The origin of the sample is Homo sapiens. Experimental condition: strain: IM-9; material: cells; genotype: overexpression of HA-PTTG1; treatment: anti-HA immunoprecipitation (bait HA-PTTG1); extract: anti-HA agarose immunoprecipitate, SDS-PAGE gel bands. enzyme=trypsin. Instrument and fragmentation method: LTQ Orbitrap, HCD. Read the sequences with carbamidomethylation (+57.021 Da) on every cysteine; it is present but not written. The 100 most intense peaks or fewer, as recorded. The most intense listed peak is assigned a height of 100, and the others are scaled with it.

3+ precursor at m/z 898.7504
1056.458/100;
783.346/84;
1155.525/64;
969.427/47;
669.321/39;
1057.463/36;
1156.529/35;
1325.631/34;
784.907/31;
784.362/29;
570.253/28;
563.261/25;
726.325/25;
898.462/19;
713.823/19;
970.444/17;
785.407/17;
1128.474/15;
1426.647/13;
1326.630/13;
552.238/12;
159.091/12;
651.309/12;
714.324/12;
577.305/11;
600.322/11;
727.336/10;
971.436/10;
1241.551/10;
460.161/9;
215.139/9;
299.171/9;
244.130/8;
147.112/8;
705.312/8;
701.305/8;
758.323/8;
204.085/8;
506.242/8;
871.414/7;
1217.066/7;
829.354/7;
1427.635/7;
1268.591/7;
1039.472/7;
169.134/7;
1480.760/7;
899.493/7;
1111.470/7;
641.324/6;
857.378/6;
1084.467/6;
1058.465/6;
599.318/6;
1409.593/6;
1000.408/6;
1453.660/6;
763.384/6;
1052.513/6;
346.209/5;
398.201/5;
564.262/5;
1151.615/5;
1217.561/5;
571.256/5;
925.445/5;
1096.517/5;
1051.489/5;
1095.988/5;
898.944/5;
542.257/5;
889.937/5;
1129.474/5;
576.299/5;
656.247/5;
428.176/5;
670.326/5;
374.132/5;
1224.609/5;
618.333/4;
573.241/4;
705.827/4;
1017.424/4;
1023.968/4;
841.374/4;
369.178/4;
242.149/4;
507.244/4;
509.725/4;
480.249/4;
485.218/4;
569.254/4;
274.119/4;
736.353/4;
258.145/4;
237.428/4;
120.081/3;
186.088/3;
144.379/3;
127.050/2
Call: GDSGGPVVCNGQLQGIVSWGYGCAQK
ID confidence: secure, 99%
PTMs: only the fixed ones | Formula: C114H176N34O38S2 | Precursor mass error: -1.2 ppm | Measured neutral mass: 2693.229 Da
Matched peaks: 147.112 [y1], 159.091 [imm W], 186.088 [int GQ], 242.149 [int QL], 258.145 [y2-NH3], 274.119 [int SW], 299.171 [int GQL], 346.209 [y3], 374.132 [b5], 460.161 [int CNGQ], 485.218 [y8²⁺], 506.242 [y4], 507.244 [y4 isotope], 542.257 [a7], 552.238 [b7-H2O], 563.261 [y5], 564.262 [y5 isotope], 570.253 [b7], 571.256 [b7 isotope], 641.324 [a8], 651.309 [b8-H2O], 669.321 [b8], 670.326 [b8 isotope], 726.325 [y6], 783.346 [y7], 829.354 [b9], 969.427 [y8], 1000.408 [b11], 1056.458 [y9], 1057.463 [y9 isotope], 1058.465 [y9 2nd isotope], 1128.474 [b12], 1129.474 [b12 isotope], 1155.525 [y10], 1156.529 [y10 isotope], 1241.551 [b13], 1325.631 [y12], 1326.630 [y12 isotope], 1426.647 [b15]